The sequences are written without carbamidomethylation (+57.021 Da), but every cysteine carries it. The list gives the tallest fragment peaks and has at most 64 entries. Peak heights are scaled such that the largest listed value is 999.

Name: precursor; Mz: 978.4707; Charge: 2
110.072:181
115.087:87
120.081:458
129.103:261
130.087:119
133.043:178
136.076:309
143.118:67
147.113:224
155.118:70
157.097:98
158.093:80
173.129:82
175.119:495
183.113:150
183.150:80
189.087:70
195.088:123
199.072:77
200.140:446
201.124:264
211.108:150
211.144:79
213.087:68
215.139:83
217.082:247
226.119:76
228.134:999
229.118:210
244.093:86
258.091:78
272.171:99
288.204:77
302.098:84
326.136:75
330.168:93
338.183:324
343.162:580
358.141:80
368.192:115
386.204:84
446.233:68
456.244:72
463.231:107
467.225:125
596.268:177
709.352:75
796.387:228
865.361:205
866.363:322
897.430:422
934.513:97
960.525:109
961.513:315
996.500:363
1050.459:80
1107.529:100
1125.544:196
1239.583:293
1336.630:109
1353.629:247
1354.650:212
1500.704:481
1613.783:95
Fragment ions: y1 +R 175.119, y2 +Y 338.183, y3 +E 467.225, y4 +E 596.268, y5 +I 709.352, y6 +S 796.387, y7 +T 897.430, y8 +V 996.500, y9 +E 1125.544, y10 +N 1239.583, y11 +N 1353.629, y12 +F 1500.704, y13 +L 1613.783, b2 +NL 228.134, b3 +D 343.162, b4 +L 456.244, y1-NH3 158.093, y9-H2O 1107.529, b2-NH3 211.108, b3-NH3 326.136, a2 200.140, internal VT-CO 173.129, internal VT-H2O 183.113, internal TS 189.087, internal VT 201.124, internal LD 229.118, internal NE 244.093, internal EVT 330.168, F immonium 120.081, Y immonium 136.076
Call: NLDLFNNEVTSIEEYR
Assignment confidence: 99%
Mods: none; Matched intensity: 64%; Cleavages seen: 14 of 15; Measured neutral mass: 1954.927 Da; Order not fixed by the main ion series: N1-L2

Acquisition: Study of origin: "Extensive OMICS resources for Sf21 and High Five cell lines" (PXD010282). Species listed for the study: Spodoptera frugiperda and Trichoplusia ni. Sample conditions: strain: Sf21; material: cells; extract: tryptic peptides, high pH reversed-phase prefractionated; method: MaxQuant Andromeda peak list, HCD FTMS. enzyme=trypsin. The software merged each recognised isotope cluster into one peak at charge 1.